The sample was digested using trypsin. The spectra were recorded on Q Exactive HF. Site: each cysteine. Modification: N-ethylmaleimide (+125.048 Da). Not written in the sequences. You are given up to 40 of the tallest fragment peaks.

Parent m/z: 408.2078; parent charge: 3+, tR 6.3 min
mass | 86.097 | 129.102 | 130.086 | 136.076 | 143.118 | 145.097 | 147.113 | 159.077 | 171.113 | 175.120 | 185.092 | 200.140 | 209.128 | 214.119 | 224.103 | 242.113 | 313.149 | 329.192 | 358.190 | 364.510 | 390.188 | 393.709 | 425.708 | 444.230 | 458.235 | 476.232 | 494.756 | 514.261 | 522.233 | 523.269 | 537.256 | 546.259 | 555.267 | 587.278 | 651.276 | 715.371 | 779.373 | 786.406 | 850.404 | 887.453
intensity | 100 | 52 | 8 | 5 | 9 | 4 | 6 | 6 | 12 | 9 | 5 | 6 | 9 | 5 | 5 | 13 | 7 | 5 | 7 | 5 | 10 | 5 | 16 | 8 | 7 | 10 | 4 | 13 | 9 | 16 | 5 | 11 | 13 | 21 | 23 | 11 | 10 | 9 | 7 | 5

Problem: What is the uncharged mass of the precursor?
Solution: The neutral mass is 1221.602 Da, from (m/z − 1.00728) × 3.

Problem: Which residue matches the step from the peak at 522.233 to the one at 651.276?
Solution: For a gap of 129.043, the match is glutamate (E), with residue mass 129.043.

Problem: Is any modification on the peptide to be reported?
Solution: The answer is yes: oxidation on M9.

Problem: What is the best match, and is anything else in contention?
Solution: LGTTAKEEM(+15.99)AR (confidence 0.99)

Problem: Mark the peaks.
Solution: imm(L/I) (86.097) | y5 (651.276) | y5-CH4SO (587.278) | y10-CH4SO++ (523.269) | y7++ (425.708) | y10++ (555.267) | b2 (171.113) | y10-H2O++ (546.259) | y6-CH4SO (715.371) | y6 (779.373) | y8++ (476.232) | y6++ (390.188) | y1 (175.120) | y7-CH4SO (786.406) | a2 (143.118) | y4 (522.233) | y8-CH4SO++ (444.230) | y7 (850.404) | y4-CH4SO (458.235) | y6-CH4SO++ (358.190) | internal-AK (200.140) | internal-GT (159.077) | y3-CH4SO (329.192) | y8-CH4SO (887.453) | y7-CH4SO++ (393.709)

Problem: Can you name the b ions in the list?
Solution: b2.